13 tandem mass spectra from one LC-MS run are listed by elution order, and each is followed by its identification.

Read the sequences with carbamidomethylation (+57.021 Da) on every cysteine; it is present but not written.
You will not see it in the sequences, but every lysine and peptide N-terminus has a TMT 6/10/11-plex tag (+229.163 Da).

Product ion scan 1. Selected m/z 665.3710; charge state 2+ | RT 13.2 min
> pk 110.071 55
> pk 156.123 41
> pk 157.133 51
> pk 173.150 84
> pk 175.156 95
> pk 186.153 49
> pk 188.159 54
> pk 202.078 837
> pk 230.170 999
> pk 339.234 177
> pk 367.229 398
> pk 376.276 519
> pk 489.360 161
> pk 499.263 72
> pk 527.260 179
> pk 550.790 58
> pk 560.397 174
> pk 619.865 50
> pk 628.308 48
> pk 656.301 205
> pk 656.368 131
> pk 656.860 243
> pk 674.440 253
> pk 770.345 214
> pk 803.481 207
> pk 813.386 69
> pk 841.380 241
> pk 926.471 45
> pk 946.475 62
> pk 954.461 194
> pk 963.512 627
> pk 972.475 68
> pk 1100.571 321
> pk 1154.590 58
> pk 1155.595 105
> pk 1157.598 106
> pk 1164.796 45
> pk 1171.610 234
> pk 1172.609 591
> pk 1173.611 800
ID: HCENALK
Confidence in the match: high, 99%
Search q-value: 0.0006
Observed mass: 1328.727 Da
What each peak is:
> pk 110.071 55 = immonium H
> pk 156.123 41 = ?
> pk 157.133 51 = ?
> pk 173.150 84 = ?
> pk 175.156 95 = ?
> pk 186.153 49 = ?
> pk 188.159 54 = ?
> pk 202.078 837 = ?
> pk 230.170 999 = intact tag
> pk 339.234 177 = a1
> pk 367.229 398 = b1
> pk 376.276 519 = y1
> pk 489.360 161 = y2
> pk 499.263 72 = a2
> pk 527.260 179 = b2
> pk 550.790 58 = ?
> pk 560.397 174 = y3
> pk 619.865 50 = ?
> pk 628.308 48 = a3
> pk 656.301 205 = b3
> pk 656.368 131 = precursor-H2O++
> pk 656.860 243 = precursor-NH3++
> pk 674.440 253 = y4
> pk 770.345 214 = b4
> pk 803.481 207 = y5
> pk 813.386 69 = a5
> pk 841.380 241 = b5
> pk 926.471 45 = a6
> pk 946.475 62 = ?
> pk 954.461 194 = b6
> pk 963.512 627 = y6
> pk 972.475 68 = ?
> pk 1100.571 321 = ?
> pk 1154.590 58 = ?
> pk 1155.595 105 = ?
> pk 1157.598 106 = ?
> pk 1164.796 45 = ?
> pk 1171.610 234 = ?
> pk 1172.609 591 = ?
> pk 1173.611 800 = ?

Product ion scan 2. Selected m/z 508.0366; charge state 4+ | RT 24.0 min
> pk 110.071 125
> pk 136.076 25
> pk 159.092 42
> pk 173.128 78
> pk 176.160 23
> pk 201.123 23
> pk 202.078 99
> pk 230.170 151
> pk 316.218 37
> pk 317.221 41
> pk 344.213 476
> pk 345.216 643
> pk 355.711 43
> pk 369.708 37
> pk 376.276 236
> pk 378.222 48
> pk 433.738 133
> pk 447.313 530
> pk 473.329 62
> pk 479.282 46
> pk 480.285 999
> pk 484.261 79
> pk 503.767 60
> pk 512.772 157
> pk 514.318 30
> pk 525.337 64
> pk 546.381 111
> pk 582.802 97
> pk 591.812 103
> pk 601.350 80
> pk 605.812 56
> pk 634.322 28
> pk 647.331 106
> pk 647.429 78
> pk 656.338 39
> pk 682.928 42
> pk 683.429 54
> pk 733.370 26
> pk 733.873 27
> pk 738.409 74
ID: GVGASHQTGWTATVAK
Confidence in the match: high, 99%
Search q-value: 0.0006
Observed mass: 2028.117 Da
What each peak is:
> pk 110.071 125 = immonium H
> pk 136.076 25 = ?
> pk 159.092 42 = immonium W
> pk 173.128 78 = ?
> pk 176.160 23 = ?
> pk 201.123 23 = ?
> pk 202.078 99 = ?
> pk 230.170 151 = intact tag
> pk 316.218 37 = ?
> pk 317.221 41 = ?
> pk 344.213 476 = ?
> pk 345.216 643 = ?
> pk 355.711 43 = ?
> pk 369.708 37 = b6++
> pk 376.276 236 = y1
> pk 378.222 48 = ?
> pk 433.738 133 = b7++
> pk 447.313 530 = y2
> pk 473.329 62 = ?
> pk 479.282 46 = ?
> pk 480.285 999 = ?
> pk 484.261 79 = b8++
> pk 503.767 60 = b9-H2O++
> pk 512.772 157 = b9++
> pk 514.318 30 = b4
> pk 525.337 64 = ?
> pk 546.381 111 = y3
> pk 582.802 97 = ?
> pk 591.812 103 = ?
> pk 601.350 80 = b5
> pk 605.812 56 = b10++
> pk 634.322 28 = ?
> pk 647.331 106 = b11-H2O++
> pk 647.429 78 = y4
> pk 656.338 39 = b11++
> pk 682.928 42 = ?
> pk 683.429 54 = ?
> pk 733.370 26 = b13-H2O++
> pk 733.873 27 = b13-H2O++ isotope
> pk 738.409 74 = b6

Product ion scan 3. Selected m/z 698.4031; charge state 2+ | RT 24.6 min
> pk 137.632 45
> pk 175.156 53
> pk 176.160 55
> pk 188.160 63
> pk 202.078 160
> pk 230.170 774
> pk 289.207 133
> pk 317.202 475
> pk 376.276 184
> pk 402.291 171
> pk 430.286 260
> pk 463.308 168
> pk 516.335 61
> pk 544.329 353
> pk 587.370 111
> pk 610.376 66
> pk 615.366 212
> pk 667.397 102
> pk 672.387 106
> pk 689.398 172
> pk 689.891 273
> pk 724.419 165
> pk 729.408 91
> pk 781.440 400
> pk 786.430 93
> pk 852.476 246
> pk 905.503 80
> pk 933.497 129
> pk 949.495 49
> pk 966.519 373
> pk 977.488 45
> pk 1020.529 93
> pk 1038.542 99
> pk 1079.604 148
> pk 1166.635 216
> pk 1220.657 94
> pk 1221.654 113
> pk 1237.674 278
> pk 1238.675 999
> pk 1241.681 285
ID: SINAGGGFSK
Confidence in the match: high, 99%
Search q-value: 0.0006
Protein match: Outer membrane protein beta-barrel domain-containing protein (EU348_04820, A0A411DJK1)
Position in protein: 743-752
Observed mass: 1394.792 Da
What each peak is:
> pk 137.632 45 = ?
> pk 175.156 53 = ?
> pk 176.160 55 = ?
> pk 188.160 63 = ?
> pk 202.078 160 = ?
> pk 230.170 774 = intact tag
> pk 289.207 133 = a1
> pk 317.202 475 = b1
> pk 376.276 184 = y1
> pk 402.291 171 = a2
> pk 430.286 260 = b2
> pk 463.308 168 = y2
> pk 516.335 61 = a3
> pk 544.329 353 = b3
> pk 587.370 111 = a4
> pk 610.376 66 = y3
> pk 615.366 212 = b4
> pk 667.397 102 = y4
> pk 672.387 106 = b5
> pk 689.398 172 = precursor-H2O++
> pk 689.891 273 = precursor-NH3++
> pk 724.419 165 = y5
> pk 729.408 91 = b6
> pk 781.440 400 = y6
> pk 786.430 93 = b7
> pk 852.476 246 = y7
> pk 905.503 80 = a8
> pk 933.497 129 = b8
> pk 949.495 49 = y8-NH3
> pk 966.519 373 = y8
> pk 977.488 45 = ?
> pk 1020.529 93 = b9
> pk 1038.542 99 = ?
> pk 1079.604 148 = y9
> pk 1166.635 216 = ?
> pk 1220.657 94 = ?
> pk 1221.654 113 = ?
> pk 1237.674 278 = ?
> pk 1238.675 999 = ?
> pk 1241.681 285 = ?

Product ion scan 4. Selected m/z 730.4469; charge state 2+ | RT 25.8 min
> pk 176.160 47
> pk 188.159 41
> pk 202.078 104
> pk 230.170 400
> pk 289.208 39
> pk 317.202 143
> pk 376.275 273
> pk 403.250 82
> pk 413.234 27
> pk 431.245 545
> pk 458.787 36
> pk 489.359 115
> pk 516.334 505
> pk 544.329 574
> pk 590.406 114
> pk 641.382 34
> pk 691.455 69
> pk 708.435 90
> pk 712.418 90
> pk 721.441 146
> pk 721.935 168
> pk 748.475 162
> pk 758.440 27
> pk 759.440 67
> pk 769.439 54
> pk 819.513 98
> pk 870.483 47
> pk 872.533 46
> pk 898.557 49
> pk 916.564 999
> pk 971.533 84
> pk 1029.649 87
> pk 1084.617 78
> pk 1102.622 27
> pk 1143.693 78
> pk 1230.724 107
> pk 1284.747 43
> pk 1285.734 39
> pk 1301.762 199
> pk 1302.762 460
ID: SNLPAGTTLK
Confidence in the match: high, 99%
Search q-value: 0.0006
Observed mass: 1458.879 Da
What each peak is:
> pk 176.160 47 = ?
> pk 188.159 41 = ?
> pk 202.078 104 = ?
> pk 230.170 400 = intact tag
> pk 289.208 39 = a1
> pk 317.202 143 = b1
> pk 376.275 273 = y1
> pk 403.250 82 = a2
> pk 413.234 27 = b2-H2O
> pk 431.245 545 = b2
> pk 458.787 36 = y7++
> pk 489.359 115 = y2
> pk 516.334 505 = a3
> pk 544.329 574 = b3
> pk 590.406 114 = y3
> pk 641.382 34 = b4
> pk 691.455 69 = y4
> pk 708.435 90 = ?
> pk 712.418 90 = b5
> pk 721.441 146 = precursor-H2O++
> pk 721.935 168 = precursor-NH3++
> pk 748.475 162 = y5
> pk 758.440 27 = ?
> pk 759.440 67 = ?
> pk 769.439 54 = b6
> pk 819.513 98 = y6
> pk 870.483 47 = b7
> pk 872.533 46 = ?
> pk 898.557 49 = y7-H2O
> pk 916.564 999 = y7
> pk 971.533 84 = b8
> pk 1029.649 87 = y8
> pk 1084.617 78 = b9
> pk 1102.622 27 = ?
> pk 1143.693 78 = y9
> pk 1230.724 107 = ?
> pk 1284.747 43 = ?
> pk 1285.734 39 = ?
> pk 1301.762 199 = ?
> pk 1302.762 460 = ?

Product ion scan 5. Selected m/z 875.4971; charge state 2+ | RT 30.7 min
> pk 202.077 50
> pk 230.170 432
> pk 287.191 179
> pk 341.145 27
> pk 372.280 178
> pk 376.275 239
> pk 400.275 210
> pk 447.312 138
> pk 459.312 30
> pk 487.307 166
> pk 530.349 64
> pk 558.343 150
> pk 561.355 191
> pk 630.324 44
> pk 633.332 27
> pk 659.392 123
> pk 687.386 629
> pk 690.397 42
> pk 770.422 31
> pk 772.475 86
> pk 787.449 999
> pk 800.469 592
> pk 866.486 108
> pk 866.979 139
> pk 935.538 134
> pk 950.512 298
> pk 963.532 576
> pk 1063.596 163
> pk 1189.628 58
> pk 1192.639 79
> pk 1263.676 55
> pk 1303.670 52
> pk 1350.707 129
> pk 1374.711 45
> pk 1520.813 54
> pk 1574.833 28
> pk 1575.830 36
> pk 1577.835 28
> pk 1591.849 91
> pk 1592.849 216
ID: GISAELYPENAK
Confidence in the match: high, 99%
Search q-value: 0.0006
Protein match: Histidine--tRNA ligase (EU348_15920, A0A411DQF3)
Position in protein: 350-361
Observed mass: 1748.980 Da
What each peak is:
> pk 202.077 50 = ?
> pk 230.170 432 = intact tag
> pk 287.191 179 = b1
> pk 341.145 27 = int PEN
> pk 372.280 178 = a2
> pk 376.275 239 = y1
> pk 400.275 210 = b2
> pk 447.312 138 = y2
> pk 459.312 30 = a3
> pk 487.307 166 = b3
> pk 530.349 64 = a4
> pk 558.343 150 = b4
> pk 561.355 191 = y3
> pk 630.324 44 = ?
> pk 633.332 27 = ?
> pk 659.392 123 = a5
> pk 687.386 629 = b5
> pk 690.397 42 = y4
> pk 770.422 31 = y5-NH3
> pk 772.475 86 = a6
> pk 787.449 999 = y5
> pk 800.469 592 = b6
> pk 866.486 108 = precursor-H2O++
> pk 866.979 139 = precursor-NH3++
> pk 935.538 134 = a7
> pk 950.512 298 = y6
> pk 963.532 576 = b7
> pk 1063.596 163 = y7
> pk 1189.628 58 = b9
> pk 1192.639 79 = y8
> pk 1263.676 55 = y9
> pk 1303.670 52 = b10
> pk 1350.707 129 = y10
> pk 1374.711 45 = b11
> pk 1520.813 54 = ?
> pk 1574.833 28 = ?
> pk 1575.830 36 = ?
> pk 1577.835 28 = ?
> pk 1591.849 91 = ?
> pk 1592.849 216 = ?

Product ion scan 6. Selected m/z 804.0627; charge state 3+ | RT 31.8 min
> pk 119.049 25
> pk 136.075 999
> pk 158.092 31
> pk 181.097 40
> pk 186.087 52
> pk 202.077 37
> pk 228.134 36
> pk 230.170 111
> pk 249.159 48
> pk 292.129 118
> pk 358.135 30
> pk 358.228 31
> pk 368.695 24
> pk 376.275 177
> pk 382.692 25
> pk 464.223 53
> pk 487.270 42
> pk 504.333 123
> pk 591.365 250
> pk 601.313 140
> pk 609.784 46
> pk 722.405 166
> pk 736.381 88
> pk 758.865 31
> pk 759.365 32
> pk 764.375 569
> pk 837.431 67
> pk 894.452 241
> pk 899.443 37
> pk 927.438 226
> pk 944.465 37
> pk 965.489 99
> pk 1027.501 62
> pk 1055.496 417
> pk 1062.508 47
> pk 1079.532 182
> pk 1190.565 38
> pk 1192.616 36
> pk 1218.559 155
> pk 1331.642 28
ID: QEGGYYQYINAGDMSQK
Confidence in the match: high, 99%
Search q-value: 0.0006
Observed mass: 2409.166 Da
What each peak is:
> pk 119.049 25 = ?
> pk 136.075 999 = immonium Y
> pk 158.092 31 = int NA-CO
> pk 181.097 40 = ?
> pk 186.087 52 = int NA
> pk 202.077 37 = ?
> pk 228.134 36 = int IN
> pk 230.170 111 = intact tag
> pk 249.159 48 = ?
> pk 292.129 118 = int YQ
> pk 358.135 30 = int NAGD
> pk 358.228 31 = b1
> pk 368.695 24 = ?
> pk 376.275 177 = y1
> pk 382.692 25 = ?
> pk 464.223 53 = ?
> pk 487.270 42 = b2
> pk 504.333 123 = y2
> pk 591.365 250 = y3
> pk 601.313 140 = b4
> pk 609.784 46 = ?
> pk 722.405 166 = y4
> pk 736.381 88 = a5
> pk 758.865 31 = ?
> pk 759.365 32 = ?
> pk 764.375 569 = b5
> pk 837.431 67 = y5
> pk 894.452 241 = y6
> pk 899.443 37 = a6
> pk 927.438 226 = b6
> pk 944.465 37 = ?
> pk 965.489 99 = y7
> pk 1027.501 62 = a7
> pk 1055.496 417 = b7
> pk 1062.508 47 = y8-NH3
> pk 1079.532 182 = y8
> pk 1190.565 38 = a8
> pk 1192.616 36 = y9
> pk 1218.559 155 = b8
> pk 1331.642 28 = b9

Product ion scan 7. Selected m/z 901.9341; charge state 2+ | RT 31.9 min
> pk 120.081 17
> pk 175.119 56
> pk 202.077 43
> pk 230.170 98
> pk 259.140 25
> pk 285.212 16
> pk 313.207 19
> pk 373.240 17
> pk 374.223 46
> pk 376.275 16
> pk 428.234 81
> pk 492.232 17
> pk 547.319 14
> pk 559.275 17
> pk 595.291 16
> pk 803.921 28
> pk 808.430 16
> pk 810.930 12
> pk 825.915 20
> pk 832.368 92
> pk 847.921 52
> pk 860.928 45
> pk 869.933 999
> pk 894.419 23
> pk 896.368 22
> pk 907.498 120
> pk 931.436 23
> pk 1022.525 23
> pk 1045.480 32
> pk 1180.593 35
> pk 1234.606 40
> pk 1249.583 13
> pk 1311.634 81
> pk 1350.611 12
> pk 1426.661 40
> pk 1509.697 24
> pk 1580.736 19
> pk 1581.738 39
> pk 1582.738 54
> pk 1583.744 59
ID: M[Oxidation]DMGTDVNFGTLTR
Confidence in the match: high, 99%
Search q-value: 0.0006
Protein match: Probable malate:quinone oxidoreductase (mqo, A0A0N1KRA7)
Position in protein: 182-195
Observed mass: 1801.854 Da
What each peak is:
> pk 120.081 17 = immonium F
> pk 175.119 56 = y1
> pk 202.077 43 = ?
> pk 230.170 98 = intact tag
> pk 259.140 25 = y2-NH3
> pk 285.212 16 = ?
> pk 313.207 19 = ?
> pk 373.240 17 = ?
> pk 374.223 46 = ?
> pk 376.275 16 = ?
> pk 428.234 81 = b2-CH4SO
> pk 492.232 17 = b2
> pk 547.319 14 = y5
> pk 559.275 17 = b3-CH4SO
> pk 595.291 16 = ?
> pk 803.921 28 = ?
> pk 808.430 16 = y7
> pk 810.930 12 = ?
> pk 825.915 20 = ?
> pk 832.368 92 = b6-CH4SO
> pk 847.921 52 = ?
> pk 860.928 45 = ?
> pk 869.933 999 = precursor-CH4SO++
> pk 894.419 23 = ?
> pk 896.368 22 = b6
> pk 907.498 120 = y8
> pk 931.436 23 = b7-CH4SO
> pk 1022.525 23 = y9
> pk 1045.480 32 = b8-CH4SO
> pk 1180.593 35 = y11
> pk 1234.606 40 = ?
> pk 1249.583 13 = ?
> pk 1311.634 81 = y12
> pk 1350.611 12 = b11-CH4SO
> pk 1426.661 40 = y13
> pk 1509.697 24 = b12-H2O
> pk 1580.736 19 = ?
> pk 1581.738 39 = ?
> pk 1582.738 54 = ?
> pk 1583.744 59 = ?

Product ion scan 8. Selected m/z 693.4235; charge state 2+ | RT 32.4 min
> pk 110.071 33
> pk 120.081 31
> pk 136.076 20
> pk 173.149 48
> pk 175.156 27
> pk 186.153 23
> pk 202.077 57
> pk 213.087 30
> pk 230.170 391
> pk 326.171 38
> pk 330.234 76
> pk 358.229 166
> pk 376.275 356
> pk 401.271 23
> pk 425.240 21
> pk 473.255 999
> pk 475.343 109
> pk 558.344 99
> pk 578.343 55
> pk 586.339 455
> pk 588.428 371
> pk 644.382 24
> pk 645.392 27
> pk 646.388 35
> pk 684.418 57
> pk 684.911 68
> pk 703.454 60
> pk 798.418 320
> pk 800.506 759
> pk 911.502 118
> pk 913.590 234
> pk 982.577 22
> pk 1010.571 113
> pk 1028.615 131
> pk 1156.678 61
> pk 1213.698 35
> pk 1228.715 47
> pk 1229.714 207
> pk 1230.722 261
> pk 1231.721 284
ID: QDIPDLVK
Confidence in the match: high, 99%
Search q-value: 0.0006
Protein match: Esterase family protein (EU348_10560, A0A411DMK2)
Position in protein: 70-77
Observed mass: 1384.832 Da
What each peak is:
> pk 110.071 33 = ?
> pk 120.081 31 = ?
> pk 136.076 20 = ?
> pk 173.149 48 = ?
> pk 175.156 27 = ?
> pk 186.153 23 = ?
> pk 202.077 57 = ?
> pk 213.087 30 = int PD
> pk 230.170 391 = intact tag
> pk 326.171 38 = int DIP
> pk 330.234 76 = a1
> pk 358.229 166 = b1
> pk 376.275 356 = y1
> pk 401.271 23 = ?
> pk 425.240 21 = int PDLV
> pk 473.255 999 = b2
> pk 475.343 109 = y2
> pk 558.344 99 = a3
> pk 578.343 55 = ?
> pk 586.339 455 = b3
> pk 588.428 371 = y3
> pk 644.382 24 = ?
> pk 645.392 27 = ?
> pk 646.388 35 = ?
> pk 684.418 57 = precursor-H2O++
> pk 684.911 68 = precursor-NH3++
> pk 703.454 60 = y4
> pk 798.418 320 = b5
> pk 800.506 759 = y5
> pk 911.502 118 = b6
> pk 913.590 234 = y6
> pk 982.577 22 = a7
> pk 1010.571 113 = b7
> pk 1028.615 131 = y7
> pk 1156.678 61 = ?
> pk 1213.698 35 = ?
> pk 1228.715 47 = ?
> pk 1229.714 207 = ?
> pk 1230.722 261 = ?
> pk 1231.721 284 = ?

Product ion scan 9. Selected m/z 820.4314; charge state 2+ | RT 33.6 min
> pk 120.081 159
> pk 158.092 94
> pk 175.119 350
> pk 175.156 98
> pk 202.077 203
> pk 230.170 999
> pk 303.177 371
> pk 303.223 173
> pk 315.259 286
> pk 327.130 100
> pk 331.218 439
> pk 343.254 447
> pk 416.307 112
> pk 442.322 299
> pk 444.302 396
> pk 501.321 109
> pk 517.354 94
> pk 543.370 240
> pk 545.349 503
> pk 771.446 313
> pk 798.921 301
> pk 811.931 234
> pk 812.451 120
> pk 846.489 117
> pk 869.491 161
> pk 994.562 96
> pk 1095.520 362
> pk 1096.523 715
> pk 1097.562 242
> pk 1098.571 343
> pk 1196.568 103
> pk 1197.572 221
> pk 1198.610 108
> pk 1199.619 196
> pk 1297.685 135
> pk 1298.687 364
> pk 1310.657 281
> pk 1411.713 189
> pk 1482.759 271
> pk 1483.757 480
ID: TLTPFGFQSEQR
Confidence in the match: high, 99%
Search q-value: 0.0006
Observed mass: 1638.848 Da
What each peak is:
> pk 120.081 159 = immonium F
> pk 158.092 94 = y1-NH3
> pk 175.119 350 = y1
> pk 175.156 98 = ?
> pk 202.077 203 = ?
> pk 230.170 999 = intact tag
> pk 303.177 371 = y2
> pk 303.223 173 = a1
> pk 315.259 286 = ?
> pk 327.130 100 = ?
> pk 331.218 439 = b1
> pk 343.254 447 = ?
> pk 416.307 112 = a2
> pk 442.322 299 = ?
> pk 444.302 396 = b2
> pk 501.321 109 = ?
> pk 517.354 94 = a3
> pk 543.370 240 = ?
> pk 545.349 503 = b3
> pk 771.446 313 = ?
> pk 798.921 301 = ?
> pk 811.931 234 = ?
> pk 812.451 120 = ?
> pk 846.489 117 = b6
> pk 869.491 161 = ?
> pk 994.562 96 = ?
> pk 1095.520 362 = y9
> pk 1096.523 715 = ?
> pk 1097.562 242 = ?
> pk 1098.571 343 = ?
> pk 1196.568 103 = y10
> pk 1197.572 221 = ?
> pk 1198.610 108 = ?
> pk 1199.619 196 = ?
> pk 1297.685 135 = ?
> pk 1298.687 364 = ?
> pk 1310.657 281 = ?
> pk 1411.713 189 = ?
> pk 1482.759 271 = ?
> pk 1483.757 480 = ?

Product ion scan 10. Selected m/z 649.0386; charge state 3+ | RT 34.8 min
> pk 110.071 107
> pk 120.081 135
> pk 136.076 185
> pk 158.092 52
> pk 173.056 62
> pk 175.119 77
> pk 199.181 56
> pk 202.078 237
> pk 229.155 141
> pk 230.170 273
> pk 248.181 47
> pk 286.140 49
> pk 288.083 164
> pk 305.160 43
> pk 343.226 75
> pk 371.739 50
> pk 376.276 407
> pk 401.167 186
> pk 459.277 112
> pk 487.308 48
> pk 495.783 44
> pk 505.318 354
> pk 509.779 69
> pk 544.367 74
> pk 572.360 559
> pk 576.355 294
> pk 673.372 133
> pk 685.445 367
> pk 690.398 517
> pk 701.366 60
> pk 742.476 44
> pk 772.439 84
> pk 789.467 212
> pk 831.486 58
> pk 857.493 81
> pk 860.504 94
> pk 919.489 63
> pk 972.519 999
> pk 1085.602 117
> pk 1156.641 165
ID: TAGILGDDLAVNAEK
Confidence in the match: high, 99%
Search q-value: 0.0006
Observed mass: 1944.094 Da
What each peak is:
> pk 110.071 107 = ?
> pk 120.081 135 = ?
> pk 136.076 185 = ?
> pk 158.092 52 = ?
> pk 173.056 62 = int GD
> pk 175.119 77 = ?
> pk 199.181 56 = ?
> pk 202.078 237 = ?
> pk 229.155 141 = ?
> pk 230.170 273 = intact tag
> pk 248.181 47 = ?
> pk 286.140 49 = int LGD
> pk 288.083 164 = int GDD
> pk 305.160 43 = ?
> pk 343.226 75 = ?
> pk 371.739 50 = ?
> pk 376.276 407 = y1
> pk 401.167 186 = int LGDD
> pk 459.277 112 = b3
> pk 487.308 48 = y2-H2O
> pk 495.783 44 = ?
> pk 505.318 354 = y2
> pk 509.779 69 = ?
> pk 544.367 74 = a4
> pk 572.360 559 = b4
> pk 576.355 294 = y3
> pk 673.372 133 = y4-NH3
> pk 685.445 367 = b5
> pk 690.398 517 = y4
> pk 701.366 60 = ?
> pk 742.476 44 = ?
> pk 772.439 84 = ?
> pk 789.467 212 = y5
> pk 831.486 58 = ?
> pk 857.493 81 = b7
> pk 860.504 94 = y6
> pk 919.489 63 = ?
> pk 972.519 999 = b8
> pk 1085.602 117 = b9
> pk 1156.641 165 = b10

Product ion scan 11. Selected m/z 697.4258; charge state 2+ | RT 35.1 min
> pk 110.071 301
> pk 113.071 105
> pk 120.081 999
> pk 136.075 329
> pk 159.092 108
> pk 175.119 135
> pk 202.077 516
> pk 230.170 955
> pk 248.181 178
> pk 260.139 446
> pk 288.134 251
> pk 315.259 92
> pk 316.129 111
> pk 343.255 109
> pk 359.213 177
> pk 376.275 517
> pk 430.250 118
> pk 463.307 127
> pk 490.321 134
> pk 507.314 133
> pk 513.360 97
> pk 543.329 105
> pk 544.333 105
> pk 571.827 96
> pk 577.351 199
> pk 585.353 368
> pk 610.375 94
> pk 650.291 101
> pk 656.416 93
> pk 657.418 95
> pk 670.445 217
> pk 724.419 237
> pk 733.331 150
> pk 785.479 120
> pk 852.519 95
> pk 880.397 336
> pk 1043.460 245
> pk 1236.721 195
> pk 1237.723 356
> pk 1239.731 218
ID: EALLQFSK
Confidence in the match: high, 99%
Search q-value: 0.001
Protein match: 3-deoxy-manno-octulosonate cytidylyltransferase (kdsB, A0AAD0YUQ7)
Position in protein: 184-191
Observed mass: 1392.837 Da
What each peak is:
> pk 110.071 301 = ?
> pk 113.071 105 = ?
> pk 120.081 999 = immonium F
> pk 136.075 329 = ?
> pk 159.092 108 = ?
> pk 175.119 135 = ?
> pk 202.077 516 = ?
> pk 230.170 955 = intact tag
> pk 248.181 178 = ?
> pk 260.139 446 = ?
> pk 288.134 251 = ?
> pk 315.259 92 = ?
> pk 316.129 111 = ?
> pk 343.255 109 = ?
> pk 359.213 177 = b1
> pk 376.275 517 = y1
> pk 430.250 118 = b2
> pk 463.307 127 = y2
> pk 490.321 134 = ?
> pk 507.314 133 = ?
> pk 513.360 97 = ?
> pk 543.329 105 = b3
> pk 544.333 105 = ?
> pk 571.827 96 = ?
> pk 577.351 199 = ?
> pk 585.353 368 = ?
> pk 610.375 94 = y3
> pk 650.291 101 = ?
> pk 656.416 93 = b4
> pk 657.418 95 = ?
> pk 670.445 217 = ?
> pk 724.419 237 = ?
> pk 733.331 150 = ?
> pk 785.479 120 = ?
> pk 852.519 95 = ?
> pk 880.397 336 = ?
> pk 1043.460 245 = ?
> pk 1236.721 195 = ?
> pk 1237.723 356 = ?
> pk 1239.731 218 = ?

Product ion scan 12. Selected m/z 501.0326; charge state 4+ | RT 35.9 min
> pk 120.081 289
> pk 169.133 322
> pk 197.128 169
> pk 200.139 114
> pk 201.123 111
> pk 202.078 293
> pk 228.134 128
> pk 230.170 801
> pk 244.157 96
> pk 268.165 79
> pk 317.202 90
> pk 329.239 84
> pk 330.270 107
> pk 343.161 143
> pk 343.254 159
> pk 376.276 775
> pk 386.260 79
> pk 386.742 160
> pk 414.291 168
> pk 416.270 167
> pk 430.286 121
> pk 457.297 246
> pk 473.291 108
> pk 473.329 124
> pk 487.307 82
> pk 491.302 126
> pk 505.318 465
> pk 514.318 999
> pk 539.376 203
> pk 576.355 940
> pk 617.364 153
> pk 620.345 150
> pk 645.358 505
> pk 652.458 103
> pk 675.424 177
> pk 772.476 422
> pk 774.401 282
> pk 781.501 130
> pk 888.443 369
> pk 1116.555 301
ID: VGAGMENIDIPVAEK
Confidence in the match: high, 99%
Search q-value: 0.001
Observed mass: 2000.101 Da
What each peak is:
> pk 120.081 289 = ?
> pk 169.133 322 = int PV-CO
> pk 197.128 169 = int PV
> pk 200.139 114 = int NI-CO
> pk 201.123 111 = ?
> pk 202.078 293 = ?
> pk 228.134 128 = int NI
> pk 230.170 801 = intact tag
> pk 244.157 96 = y2-H2O++
> pk 268.165 79 = int PVA
> pk 317.202 90 = ?
> pk 329.239 84 = b1
> pk 330.270 107 = ?
> pk 343.161 143 = int NID
> pk 343.254 159 = ?
> pk 376.276 775 = y1
> pk 386.260 79 = b2
> pk 386.742 160 = y5++
> pk 414.291 168 = ?
> pk 416.270 167 = ?
> pk 430.286 121 = ?
> pk 457.297 246 = b3
> pk 473.291 108 = ?
> pk 473.329 124 = ?
> pk 487.307 82 = y2-H2O
> pk 491.302 126 = ?
> pk 505.318 465 = y2
> pk 514.318 999 = b4
> pk 539.376 203 = ?
> pk 576.355 940 = y3
> pk 617.364 153 = a5
> pk 620.345 150 = ?
> pk 645.358 505 = b5
> pk 652.458 103 = ?
> pk 675.424 177 = y4
> pk 772.476 422 = y5
> pk 774.401 282 = b6
> pk 781.501 130 = ?
> pk 888.443 369 = b7
> pk 1116.555 301 = b9

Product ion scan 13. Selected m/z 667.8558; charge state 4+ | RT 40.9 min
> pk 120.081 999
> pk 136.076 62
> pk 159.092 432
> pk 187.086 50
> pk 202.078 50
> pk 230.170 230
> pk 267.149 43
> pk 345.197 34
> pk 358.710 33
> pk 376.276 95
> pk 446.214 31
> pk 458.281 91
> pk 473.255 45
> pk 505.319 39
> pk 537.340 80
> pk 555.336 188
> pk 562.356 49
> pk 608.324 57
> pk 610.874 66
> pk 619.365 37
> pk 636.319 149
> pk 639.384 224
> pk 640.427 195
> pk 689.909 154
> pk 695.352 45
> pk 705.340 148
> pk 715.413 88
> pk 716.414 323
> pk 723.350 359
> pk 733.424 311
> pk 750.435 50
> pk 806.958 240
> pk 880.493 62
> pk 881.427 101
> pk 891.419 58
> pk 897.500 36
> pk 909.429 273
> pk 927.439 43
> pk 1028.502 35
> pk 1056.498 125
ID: GEGYSWFFSTGFKPNEK
Confidence in the match: high, 99%
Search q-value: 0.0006
Protein match: TonB-dependent receptor (EG352_02450, A0AAD0YQ15)
Position in protein: 221-237
Observed mass: 2667.394 Da
What each peak is:
> pk 120.081 999 = immonium F
> pk 136.076 62 = immonium Y
> pk 159.092 432 = immonium W
> pk 187.086 50 = ?
> pk 202.078 50 = ?
> pk 230.170 230 = intact tag
> pk 267.149 43 = ?
> pk 345.197 34 = ?
> pk 358.710 33 = y4++
> pk 376.276 95 = y1
> pk 446.214 31 = ?
> pk 458.281 91 = ?
> pk 473.255 45 = b3
> pk 505.319 39 = y2
> pk 537.340 80 = y5++
> pk 555.336 188 = ?
> pk 562.356 49 = int GFK
> pk 608.324 57 = a4
> pk 610.874 66 = y6++
> pk 619.365 37 = y3
> pk 636.319 149 = b4
> pk 639.384 224 = y7++
> pk 640.427 195 = ?
> pk 689.909 154 = y8++
> pk 695.352 45 = a5
> pk 705.340 148 = b5-H2O
> pk 715.413 88 = ?
> pk 716.414 323 = y4
> pk 723.350 359 = b5
> pk 733.424 311 = y9++
> pk 750.435 50 = ?
> pk 806.958 240 = y10++
> pk 880.493 62 = y11++
> pk 881.427 101 = ?
> pk 891.419 58 = b6-H2O
> pk 897.500 36 = ?
> pk 909.429 273 = b6
> pk 927.439 43 = ?
> pk 1028.502 35 = a7
> pk 1056.498 125 = b7

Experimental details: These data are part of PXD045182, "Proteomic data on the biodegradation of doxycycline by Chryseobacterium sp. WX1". The sample was sourced from Chryseobacterium sp. P567. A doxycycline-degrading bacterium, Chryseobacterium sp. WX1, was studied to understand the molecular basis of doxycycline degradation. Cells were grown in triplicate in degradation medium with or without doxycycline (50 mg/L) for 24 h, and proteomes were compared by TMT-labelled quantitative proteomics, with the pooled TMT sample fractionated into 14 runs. Experimental condition: strain: WX1; material: cells; time: 24 h; medium: doxycycline degradation medium. Proteolytic enzyme: trypsin. Instrument and fragmentation method: Orbitrap Exploris 480, HCD.